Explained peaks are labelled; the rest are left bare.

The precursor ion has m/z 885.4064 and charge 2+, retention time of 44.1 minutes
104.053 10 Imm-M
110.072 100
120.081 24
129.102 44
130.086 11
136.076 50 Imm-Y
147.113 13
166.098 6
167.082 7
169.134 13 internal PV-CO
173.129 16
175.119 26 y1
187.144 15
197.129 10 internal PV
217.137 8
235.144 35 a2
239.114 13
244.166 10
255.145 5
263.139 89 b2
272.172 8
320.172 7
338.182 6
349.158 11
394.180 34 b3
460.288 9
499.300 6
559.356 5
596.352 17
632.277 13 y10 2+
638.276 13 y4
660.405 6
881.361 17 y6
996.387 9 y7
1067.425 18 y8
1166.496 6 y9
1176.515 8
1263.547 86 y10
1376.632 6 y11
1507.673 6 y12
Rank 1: YVMLPVADQDQC[Cysteinyl]IR
Match confidence: strong
Modified residues: cysteinylation on C12
Monoisotopic mass: 1768.7946 Da
Cleavages seen: 9 of 13
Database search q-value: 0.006
From protein: Haptoglobin (HP, P00738)
Position in protein: 298-311
Precursor neutral mass: 1768.798 Da
Residues the ladder does not order: Y1-V2, Q9-D10, Q11-I13

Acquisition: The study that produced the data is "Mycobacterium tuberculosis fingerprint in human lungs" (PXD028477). Species listed for the study: Homo sapiens and Mycobacterium tuberculosis H37Rv. Experimental condition: material: exhaled breath condensate; extract: total protein, trypsin digest. The proteins had been digested by trypsin. What were the spectra measured on? Q Exactive HF-X.